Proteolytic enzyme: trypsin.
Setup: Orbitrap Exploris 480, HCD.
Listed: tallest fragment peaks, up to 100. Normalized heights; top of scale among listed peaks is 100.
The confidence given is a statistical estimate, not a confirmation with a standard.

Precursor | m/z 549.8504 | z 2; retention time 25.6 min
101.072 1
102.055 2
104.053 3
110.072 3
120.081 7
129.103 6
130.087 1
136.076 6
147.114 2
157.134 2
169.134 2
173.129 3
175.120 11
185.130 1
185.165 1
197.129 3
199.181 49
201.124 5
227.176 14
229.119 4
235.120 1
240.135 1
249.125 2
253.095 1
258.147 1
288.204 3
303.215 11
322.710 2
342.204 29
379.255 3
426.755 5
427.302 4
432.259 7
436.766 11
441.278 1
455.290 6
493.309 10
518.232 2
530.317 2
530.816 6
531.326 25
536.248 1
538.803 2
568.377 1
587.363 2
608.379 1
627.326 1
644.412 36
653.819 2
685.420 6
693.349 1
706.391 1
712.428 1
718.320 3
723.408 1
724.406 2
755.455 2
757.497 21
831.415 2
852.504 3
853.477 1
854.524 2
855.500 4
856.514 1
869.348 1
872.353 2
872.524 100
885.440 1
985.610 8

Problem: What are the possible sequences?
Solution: LIDILVEKR
P(correct): 99%
Other contenders: nothing close

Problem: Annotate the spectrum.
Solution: 102.055 -> immonium E; 175.120 -> y1; 199.181 -> a2; 201.124 -> internal ID-CO; 227.176 -> b2; 229.119 -> internal ID; 240.135 -> internal EK-H2O; 258.147 -> internal EK; 303.215 -> y2; 322.710 -> y5(2+); 342.204 -> b3; 379.255 -> y6(2+); 432.259 -> y3; 436.766 -> y7(2+); 455.290 -> b4; 493.309 -> y8(2+); 531.326 -> y4; 568.377 -> b5; 644.412 -> y5; 757.497 -> y6; 855.500 -> y7-NH3; 872.524 -> y7; 985.610 -> y8

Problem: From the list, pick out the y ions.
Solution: y1, y2, y3, y4, y5, y6, y7 and y8.

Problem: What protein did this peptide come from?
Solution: Acetylglutamate kinase (argB, Q6M154, Methanococcus maripaludis), residues 162 to 170.